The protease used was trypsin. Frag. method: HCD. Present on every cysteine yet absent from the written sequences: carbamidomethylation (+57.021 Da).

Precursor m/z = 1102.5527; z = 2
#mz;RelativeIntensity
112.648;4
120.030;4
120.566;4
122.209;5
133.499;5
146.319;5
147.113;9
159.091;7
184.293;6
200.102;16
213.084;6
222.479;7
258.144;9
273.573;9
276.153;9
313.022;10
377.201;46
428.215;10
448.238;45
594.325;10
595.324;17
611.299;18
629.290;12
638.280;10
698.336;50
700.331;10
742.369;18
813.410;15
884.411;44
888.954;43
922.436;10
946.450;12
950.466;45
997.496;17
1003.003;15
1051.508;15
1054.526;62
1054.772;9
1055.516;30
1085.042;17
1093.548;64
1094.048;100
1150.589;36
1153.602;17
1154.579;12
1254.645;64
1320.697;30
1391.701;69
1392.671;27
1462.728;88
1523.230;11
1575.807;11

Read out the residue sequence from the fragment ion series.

With m/z 1102.5527 and charge 2+, the precursor has a neutral mass of 2203.091 Da.

The y ions, taken from the C-terminus, build up from water plus a proton (19.018):
y1 147.113: +128.095 = K
y2 276.153: +129.040 = E
y3 377.201: +101.048 = T
y4 448.238: +71.037 = A
y5 611.299: +163.061 = Y
y6 698.336: +87.037 = S
y7 884.411: +186.075 = W
y8 997.496: +113.085 = L/I
y9 1054.526: +57.030 = G
y10 1153.602: +99.076 = V
y11 1254.645: +101.043 = T
y12 1391.701: +137.056 = H
y13 1462.728: +71.027 = A
y14 1575.807: +113.079 = L/I
From the final y ion to the whole peptide (MH+): 628.29 = a stretch that the mass alone does not identify

b ions: N-terminus first, starting mass one proton (1.007):
b2 200.102: +199.095 = a gap, perhaps A + Q
b4 428.215: +228.113 = a gap, perhaps D + L/I, or E + V, or M + P
b6 629.290: +201.075 = a gap, perhaps N + S
b7 742.369: +113.079 = L/I
b8 813.410: +71.041 = A
b9 950.466: +137.056 = H
b10 1051.508: +101.042 = T
b11 1150.589: +99.081 = V
b13 1320.697: +170.108 = a gap, perhaps A + V, or G + L/I

Partial sequence: {199.095}{228.113}{201.075}LAHTVGLWSYATEK. L stands for leucine or isoleucine, which have the same mass.

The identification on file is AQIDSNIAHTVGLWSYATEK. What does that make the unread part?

199.095 Da is AQ, whose residues add up to 199.096.
228.113 Da is ID, whose residues add up to 228.111.
201.075 Da is SN, whose residues add up to 201.075.
Calculated mass 2203.091 Da; observed 2203.091 Da.

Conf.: 99%
Explained peaks: 147.113 = y1, 159.091 = Imm-W, 200.102 = b2, 258.144 = y2-H2O, 276.153 = y2, 377.201 = y3, 428.215 = b4, 448.238 = y4, 611.299 = y5, 629.290 = b6, 698.336 = y6, 742.369 = b7, 813.410 = b8, 884.411 = y7, 888.954 = y16^2+, 946.450 = y17^2+, 950.466 = b9, 997.496 = y8, 1003.003 = y18^2+, 1051.508 = b10, 1054.526 = y9, 1093.548 = prec-H2O^2+, 1094.048 = prec-NH3^2+, 1150.589 = b11, 1153.602 = y10, 1254.645 = y11, 1320.697 = b13, 1391.701 = y12, 1462.728 = y13, 1575.807 = y14